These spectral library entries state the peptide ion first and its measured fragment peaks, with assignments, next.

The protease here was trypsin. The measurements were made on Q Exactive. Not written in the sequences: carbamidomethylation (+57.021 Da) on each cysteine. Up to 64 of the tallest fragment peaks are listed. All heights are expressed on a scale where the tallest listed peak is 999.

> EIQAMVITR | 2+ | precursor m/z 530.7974
101.071 134 Q immonium
102.056 91 a(1)
110.072 182
112.088 72 R-NH3 immonium
115.087 83
116.071 93
120.081 178
129.066 75
129.103 283
130.087 152
133.044 59
136.076 837
147.113 202
157.134 47
158.093 177 y(1)-NH3
173.129 152
175.120 671 y(1)
181.098 108
183.113 43
185.166 256
197.130 165
199.181 999
200.140 70
201.124 118
202.087 42
213.160 90
215.140 304 a(2)
225.125 43 b(2)-H2O
227.176 571
243.135 123 b(2)
247.108 221
266.187 72
276.166 42 y(2)
300.163 52
304.114 70
316.151 40
317.194 70
353.182 92 b(3)-H2O
357.178 88
387.196 38
389.252 57 y(3)
430.278 470
465.209 197
473.720 64
474.230 97
476.244 129
488.245 40
488.322 103 y(4)
508.254 80
545.302 88
575.317 40
587.318 204
615.312 46
619.362 150 y(5)
632.338 332
644.359 48
690.399 175 y(6)
733.386 872
798.403 54
801.422 43
814.438 161
818.458 165 y(7)
832.453 926
945.534 235
Confidence: high

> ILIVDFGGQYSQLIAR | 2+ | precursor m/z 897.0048
101.071 54 Q immonium
102.056 12
115.087 18
120.081 166 F immonium
129.102 28
133.044 12
136.076 47 Y immonium
170.093 28
175.119 164 y(1)
185.165 97 internal IV-CO
193.911 14
199.181 575 a(2)
205.098 20 internal FG
213.087 22
213.160 82 internal IV
216.097 15 internal SQ
218.096 62
226.119 29
227.176 999 b(2)
235.108 32 internal DF-CO
243.108 17 internal GGQ
246.090 60
246.157 117 y(2)
248.162 20
263.103 19 internal DF
270.108 27
274.187 17
316.394 13
323.173 15
328.186 107 internal IVD
329.224 14
340.261 110 b(3)
359.180 32
359.242 46 y(3)
362.176 30
369.176 22
376.184 30
383.424 14
390.177 17 internal FGGQ
443.130 27
472.325 35 y(4)
473.272 176
604.320 25
639.762 16
665.026 17
687.415 118 y(6)
850.474 113 y(7)
972.482 75
978.527 26
1035.553 163 y(9)
1092.581 560 y(10)
1130.559 22
1239.656 341 y(11)
1337.652 24 y(12)-NH3
1338.679 23
1354.678 580 y(12)
1356.673 87
1453.757 202 y(13)
1455.731 73
1566.799 31
1567.826 28
Confidence: high

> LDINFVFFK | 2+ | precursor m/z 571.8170
101.071 66
104.053 67
109.029 94
110.072 68
120.081 979 F immonium
129.102 530 y(1)-H2O
130.086 351 y(1)-NH3
136.076 441
147.113 999 y(1)
150.886 61
157.133 157
173.128 141
183.114 689
193.063 65
197.129 69
201.124 876 a(2)
219.081 61
219.149 130 internal FV-CO
221.092 110
222.735 66
228.134 545 internal IN
229.118 732 b(2)
234.123 367 internal NF-CO
247.144 348 internal FV
249.249 73
262.119 476 internal NF
267.149 331
272.123 78
294.182 688 y(2)
305.158 120
343.160 725 internal DIN
349.186 157
361.188 656 internal NFV
375.204 333 internal INF
393.211 174
424.218 82 y(3)-NH3
437.236 102
441.250 858 y(3)
443.868 82
443.927 111
462.236 120
468.524 78
490.229 235 internal DINF
522.533 80
540.321 254 y(4)
666.827 102
687.381 181 y(5)
801.420 224 y(6)
Confidence: high

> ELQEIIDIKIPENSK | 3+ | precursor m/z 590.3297
101.070 256 Q immonium
102.055 98 a(1)
119.050 73
120.081 206
129.066 146
129.103 993 y(1)-H2O
130.086 47 y(1)-NH3
132.077 31
136.076 638
141.066 48
141.102 59
147.113 100 y(1)
169.098 75
175.119 64
192.102 197
197.129 465
197.165 44
199.181 138
201.124 81
212.104 40
213.087 91
215.139 600 a(2)
225.124 187 b(2)-H2O
227.103 61
229.119 73
234.145 78 y(2)
237.123 108
240.097 80
241.082 104
242.151 69
242.186 127
243.134 136 b(2)
258.109 167
270.108 47
298.140 59
304.161 72
313.151 30
317.176 45
341.145 185 internal PEN
342.203 80 internal IID
348.188 184 y(3)
353.182 211 b(3)-H2O
355.271 47 internal IKI
371.193 55 b(3)
428.179 61 internal PENS
432.258 111
454.229 71 internal IPEN
456.173 48
470.300 60 internal IDIK
477.231 32 y(4)
547.283 32
556.273 47 y(5)-H2O
557.261 33 y(5)-NH3
574.285 999 y(5)
583.380 30
662.309 35
687.366 239 y(6)
763.353 84
815.456 132 y(7)
991.520 33
1043.564 84 y(9)
1156.651 31 y(10)
1173.582 141
1174.571 134
Confidence: high

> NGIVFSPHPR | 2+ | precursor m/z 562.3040
101.108 109
104.053 52
110.072 100 H immonium
120.081 206 F immonium
129.103 979
130.087 58
136.076 122
143.118 207
144.077 132 a(2)
147.113 126
149.023 125
171.113 103
172.072 376 b(2)
175.119 138 y(1)
187.145 387
197.165 67
226.118 121
262.150 76
272.171 133 y(2)
285.156 219 b(3)
299.135 57
313.187 55
325.632 76
333.646 149
347.154 59
355.661 120
369.167 112
369.660 292
383.167 106
391.181 88
403.697 59
405.180 146
439.200 82
442.655 76
459.704 67
499.736 100
502.235 76
506.290 54 y(4)
511.246 55
523.220 249
532.266 55
532.754 53
553.243 67
593.321 61 y(5)
623.283 252
637.262 73
694.283 381
740.381 352 y(6)
839.458 555 y(7)
850.407 351
867.391 89
878.400 120
885.376 231
894.437 130
909.405 592
910.434 52
935.431 151
953.444 999
997.467 497
998.458 97
1037.501 279
1046.488 91
1081.533 663
1125.559 190
Confidence: high